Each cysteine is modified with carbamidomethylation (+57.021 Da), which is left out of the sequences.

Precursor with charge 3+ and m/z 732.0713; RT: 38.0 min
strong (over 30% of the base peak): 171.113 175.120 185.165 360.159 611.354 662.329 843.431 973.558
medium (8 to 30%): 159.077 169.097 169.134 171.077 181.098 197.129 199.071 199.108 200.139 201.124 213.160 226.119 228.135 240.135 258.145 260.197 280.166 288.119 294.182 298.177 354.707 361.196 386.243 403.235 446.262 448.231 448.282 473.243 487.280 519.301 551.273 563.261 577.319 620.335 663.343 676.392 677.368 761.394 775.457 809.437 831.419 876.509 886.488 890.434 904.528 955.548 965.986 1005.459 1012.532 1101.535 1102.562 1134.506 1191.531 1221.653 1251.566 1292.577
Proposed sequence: KVSAPAGPPVTSEPTVVETTVK [99%]
Mods: none | Calculated mass: 2193.1893 Da | Precursor mass error: +1.3 ppm | Matched intensity: 35% | Bond coverage: 11 of 21 | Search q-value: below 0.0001 | Measured neutral mass: 2193.192 Da
Peak annotations:
m/z 226.119: int PAG
m/z 240.135: int APA
m/z 258.145: int VSA
m/z 294.182: int PPV
m/z 298.177: b3-NH3
m/z 354.707: b8(2+)
m/z 386.243: b4
m/z 403.235: b9(2+)
m/z 448.282: y4
m/z 487.280: y9(2+)
m/z 577.319: y5
m/z 611.354: b7
m/z 676.392: y6
m/z 775.457: y7
m/z 876.509: y8
m/z 904.528: b10
m/z 955.548: y9-H2O
m/z 973.558: y9
m/z 1221.653: b13
Further peaks fit a co-eluting peptide: AVTGEDEVVDLCR, 2+, precursor 731.85. Ions: b2 171.113, y1 175.120, y4 563.261, y5 662.329, y10 1191.531, y11 1292.577

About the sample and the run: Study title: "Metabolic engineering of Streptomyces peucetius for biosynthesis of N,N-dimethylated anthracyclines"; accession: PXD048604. Organism: Streptomyces peucetius subsp. caesius. Enzyme used for proteolysis: trypsin. Acquired on Q Exactive HF with HCD.